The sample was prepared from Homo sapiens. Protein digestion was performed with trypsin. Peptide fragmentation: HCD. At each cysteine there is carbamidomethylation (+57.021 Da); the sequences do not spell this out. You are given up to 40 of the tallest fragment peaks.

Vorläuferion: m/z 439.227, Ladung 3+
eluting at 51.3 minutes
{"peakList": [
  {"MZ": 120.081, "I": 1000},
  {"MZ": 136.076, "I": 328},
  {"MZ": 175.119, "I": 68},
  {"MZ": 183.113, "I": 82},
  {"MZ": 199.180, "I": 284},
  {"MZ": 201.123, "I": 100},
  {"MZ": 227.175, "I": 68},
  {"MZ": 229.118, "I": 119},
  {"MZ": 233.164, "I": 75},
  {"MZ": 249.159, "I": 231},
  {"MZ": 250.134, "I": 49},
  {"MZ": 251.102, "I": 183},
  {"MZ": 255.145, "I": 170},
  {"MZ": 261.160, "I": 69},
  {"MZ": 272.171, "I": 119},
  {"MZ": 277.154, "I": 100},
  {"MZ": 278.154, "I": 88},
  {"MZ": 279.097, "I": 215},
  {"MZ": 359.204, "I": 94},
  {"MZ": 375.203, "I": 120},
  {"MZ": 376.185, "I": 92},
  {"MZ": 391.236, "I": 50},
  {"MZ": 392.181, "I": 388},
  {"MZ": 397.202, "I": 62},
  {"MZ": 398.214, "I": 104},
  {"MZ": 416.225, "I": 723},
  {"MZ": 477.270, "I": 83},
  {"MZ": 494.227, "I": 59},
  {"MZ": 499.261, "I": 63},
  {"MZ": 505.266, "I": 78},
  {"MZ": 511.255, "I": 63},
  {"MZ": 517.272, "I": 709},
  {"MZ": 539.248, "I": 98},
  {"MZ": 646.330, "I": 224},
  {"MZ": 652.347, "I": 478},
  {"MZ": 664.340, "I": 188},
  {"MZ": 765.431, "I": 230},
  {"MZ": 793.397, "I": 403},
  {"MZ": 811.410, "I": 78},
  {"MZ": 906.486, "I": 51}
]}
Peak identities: y1 175.119 | y2 272.171 | y3 359.204 | y4 416.225 | y5 517.272 | y6 664.340 | y7 811.410 | b2 229.118 | b3 392.181 | b4 505.266 | y2-NH3 255.145 | y4-H2O 398.214 | y5-H2O 499.261 | y5-H2O(2+) 250.134 | y6-H2O 646.330 | y7-H2O 793.397 | y7-H2O(2+) 397.202 | y8-H2O 906.486 | a2 201.123 | a4 477.270 | internal-IF-CO 233.164 | internal-YI-CO 249.159 | internal-DY-CO 251.102 | internal-IF 261.160 | internal-YI 277.154 | internal-DY 279.097 | internal-DYIF 539.248 | immonium F 120.081 | immonium Y 136.076
Sequence: LDYIFFTGSPR, 99%
Modifications: none | Molecular formula: C63H90N14O17 | Theoretical neutral mass: 1314.6608 Da | Explained intensity: 79% | Backbone bonds with an ion: 9 of 10 | Precursor neutral mass: 1314.659 Da | Order not fixed by the main ion series: L1-D2